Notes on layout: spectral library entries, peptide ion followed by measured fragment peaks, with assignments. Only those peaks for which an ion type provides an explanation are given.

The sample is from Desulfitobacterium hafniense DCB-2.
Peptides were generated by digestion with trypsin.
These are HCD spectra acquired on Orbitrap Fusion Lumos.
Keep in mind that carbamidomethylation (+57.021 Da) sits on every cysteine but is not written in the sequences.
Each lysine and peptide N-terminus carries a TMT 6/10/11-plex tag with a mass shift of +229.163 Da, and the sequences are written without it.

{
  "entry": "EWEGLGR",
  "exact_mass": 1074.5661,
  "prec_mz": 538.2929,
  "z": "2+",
  "mz_values": [102.0552,112.0872,158.0928,159.0921,175.1194,215.1143,230.1708,232.1410,328.1991,331.2190,359.2143,373.1518,402.2473,517.2996,531.2896,545.2944,646.3437,674.3370,717.3695,731.3585,816.4468,844.4426,901.4645],
  "intensity_values": [14,10,41,26,70,21,100,12,10,24,42,9,52,9,15,16,17,38,44,96,23,21,12],
  "ann": ["imm E","imm R-17","y1-17","imm W","y1","y2-17","tag ion","y2","y3-17","a1","b1","WEG internal","y4","a2","y5","b2","a3","b3","y6","b4","a5","b5","b6"]
}
ID confidence: 99%